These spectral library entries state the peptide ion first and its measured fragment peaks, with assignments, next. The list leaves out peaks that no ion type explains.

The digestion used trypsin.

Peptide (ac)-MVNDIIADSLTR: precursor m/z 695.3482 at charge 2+
86.09	41	imm L/I
476.28	46	y4
502.19	31	b4
615.28	18	b5
662.35	66	y6
775.43	100	y7
1003.52	33	y9
1117.58	23	y10
Conf.: confident

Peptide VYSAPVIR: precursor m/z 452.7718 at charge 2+
175.12	61	y1
271.18	34	y2-NH3
288.21	13	y2
332.17	25	b3-H2O
355.20	13	int SAPV
387.28	22	y3
467.29	36	y4-NH3
484.32	61	y4
555.37	39	y5
642.40	99	y6
787.45	23	y7-H2O
805.44	100	y7
Conf.: confident